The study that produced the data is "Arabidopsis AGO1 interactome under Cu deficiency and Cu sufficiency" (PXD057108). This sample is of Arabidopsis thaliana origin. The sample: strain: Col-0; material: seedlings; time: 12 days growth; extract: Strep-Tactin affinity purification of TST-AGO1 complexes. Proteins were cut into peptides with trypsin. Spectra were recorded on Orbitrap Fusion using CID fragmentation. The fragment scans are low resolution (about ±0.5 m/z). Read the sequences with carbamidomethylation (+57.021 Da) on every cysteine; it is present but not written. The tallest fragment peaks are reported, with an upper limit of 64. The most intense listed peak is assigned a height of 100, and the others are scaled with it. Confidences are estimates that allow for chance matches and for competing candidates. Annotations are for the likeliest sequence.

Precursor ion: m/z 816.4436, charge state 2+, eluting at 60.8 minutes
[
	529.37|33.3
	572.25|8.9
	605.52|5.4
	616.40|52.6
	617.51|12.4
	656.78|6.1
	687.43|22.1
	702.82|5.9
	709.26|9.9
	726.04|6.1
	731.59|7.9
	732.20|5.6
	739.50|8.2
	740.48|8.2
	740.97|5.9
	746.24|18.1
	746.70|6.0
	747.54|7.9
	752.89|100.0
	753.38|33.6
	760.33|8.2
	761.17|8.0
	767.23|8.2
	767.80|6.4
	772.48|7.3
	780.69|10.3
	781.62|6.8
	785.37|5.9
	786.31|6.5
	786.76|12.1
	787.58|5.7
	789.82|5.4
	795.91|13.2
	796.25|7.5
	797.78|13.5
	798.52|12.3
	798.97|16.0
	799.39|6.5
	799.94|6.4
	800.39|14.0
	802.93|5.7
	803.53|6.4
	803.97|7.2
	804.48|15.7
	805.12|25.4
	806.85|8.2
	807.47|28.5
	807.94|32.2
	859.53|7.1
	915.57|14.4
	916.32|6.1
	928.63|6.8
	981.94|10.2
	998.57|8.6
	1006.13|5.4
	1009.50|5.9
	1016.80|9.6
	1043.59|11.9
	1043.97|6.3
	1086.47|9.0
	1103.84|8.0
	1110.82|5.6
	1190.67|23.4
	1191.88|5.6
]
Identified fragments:
529.37 → y5
616.40 → y6
687.43 → y7
800.39 → y8
915.57 → y9
1043.59 → y10
1190.67 → y11
752.89 → y14^2
998.57 → b9-H2O
804.48 → a7
807.47 → p-H2O^2
617.51 → y6 M+1
Peptide matches:
  QSLLFQDLASPVSAR (confidence 0.99)
Error: +2.9 ppm | Cleavages seen: 8 of 14 | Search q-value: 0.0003 | Neutral mass: 1630.873 Da